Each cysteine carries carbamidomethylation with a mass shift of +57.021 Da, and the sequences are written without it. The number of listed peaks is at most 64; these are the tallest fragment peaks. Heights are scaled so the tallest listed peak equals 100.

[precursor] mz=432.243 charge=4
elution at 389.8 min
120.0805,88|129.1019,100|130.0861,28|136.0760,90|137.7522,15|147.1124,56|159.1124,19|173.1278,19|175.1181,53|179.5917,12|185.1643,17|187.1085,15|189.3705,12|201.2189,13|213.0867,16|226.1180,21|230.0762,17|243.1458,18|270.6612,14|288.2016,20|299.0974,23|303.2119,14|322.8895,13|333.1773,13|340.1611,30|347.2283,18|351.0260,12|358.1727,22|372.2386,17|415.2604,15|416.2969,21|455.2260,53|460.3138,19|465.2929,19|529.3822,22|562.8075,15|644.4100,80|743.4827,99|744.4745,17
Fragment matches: 129.10 y1-H2O, 743.48 y6, 644.41 y5, 147.11 y1, 455.23 b4, 340.16 b3-H2O, 130.09 y1-NH3, 529.38 y4, 358.17 b3, 416.30 y3, 226.12 b2-NH3, 465.29 y8++, 159.11 internal SV-CO, 243.15 b2, 230.08 internal ND, 372.24 y6++, 213.09 internal DP, 187.11 internal SV, 303.21 y2, 179.59 b3++
What it could be: {"NKDPLNDSVVDLLRK": "secure"}
Modifications: none; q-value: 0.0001; From protein: Myosin motor domain-containing protein (TRIADDRAFT_20764, B3RQ46); Protein positions: 580-594; Measured neutral mass: 1724.943 Da; Stretches of unproven order: N1-K2, L5-D7, S8-V9

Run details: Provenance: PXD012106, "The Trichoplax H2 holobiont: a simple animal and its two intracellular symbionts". The biological material was derived from Trichoplax sp. H2. The digest was prepared with trypsin. Fragment spectra were generated by HCD and measured on Q Exactive.